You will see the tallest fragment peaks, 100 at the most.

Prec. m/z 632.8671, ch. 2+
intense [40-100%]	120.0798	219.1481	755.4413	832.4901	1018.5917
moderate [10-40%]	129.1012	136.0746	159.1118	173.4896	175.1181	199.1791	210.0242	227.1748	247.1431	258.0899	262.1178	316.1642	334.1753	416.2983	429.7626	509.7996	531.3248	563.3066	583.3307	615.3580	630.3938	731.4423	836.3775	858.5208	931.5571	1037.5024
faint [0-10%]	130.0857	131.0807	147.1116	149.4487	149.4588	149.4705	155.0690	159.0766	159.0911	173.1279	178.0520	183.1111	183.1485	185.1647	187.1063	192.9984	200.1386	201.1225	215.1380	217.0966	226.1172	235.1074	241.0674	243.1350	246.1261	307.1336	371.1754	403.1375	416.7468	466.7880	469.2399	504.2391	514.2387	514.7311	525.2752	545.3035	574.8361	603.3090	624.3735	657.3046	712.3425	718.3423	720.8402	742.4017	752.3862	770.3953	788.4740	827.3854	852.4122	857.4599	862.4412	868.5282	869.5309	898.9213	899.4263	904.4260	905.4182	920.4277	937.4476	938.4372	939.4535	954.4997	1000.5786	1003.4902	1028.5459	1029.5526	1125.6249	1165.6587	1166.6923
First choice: VFSVTTVDLKR (confidence 99%)
Modified residues: none
Calculated monoisotopic mass: 1263.7187 Da
Precursor error: +0.8 ppm
Share of listed intensity explained: 51%
Bonds covered: 9 of 10
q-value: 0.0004
Protein: Chloride intracellular channel protein 4 (Clic4, Q9QYB1)
Species: Mus musculus
Observed mass: 1263.720 Da
Specificity: one end was not made by the enzyme
Fragment ions: 120.0798 [immonium F]; 159.1118 [int SV-CO]; 173.1279 [int VT-CO]; 175.1181 [y1+]; 183.1111 [int VT-H2O]; 187.1063 [int SV]; 201.1225 [int VT]; 217.0966 [int FS-H2O]; 219.1481 [a2+]; 235.1074 [int FS]; 247.1431 [b2+]; 316.1642 [b3-H2O+]; 334.1753 [b3+]; 416.2983 [y3+]; 416.7468 [y7++]; 509.7996 [y9++]; 531.3248 [y4+]; 583.3307 [y10++]; 630.3938 [y5+]; 731.4423 [y6+]; 832.4901 [y7+]; 931.5571 [y8+]; 1000.5786 [y9-H2O+]; 1018.5917 [y9+]; 1165.6587 [y10+]

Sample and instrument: The origin of the sample is Mus musculus. The enzyme used for digestion was trypsin. The mass spectrometer used was Orbitrap Fusion Lumos, with HCD as the fragmentation method.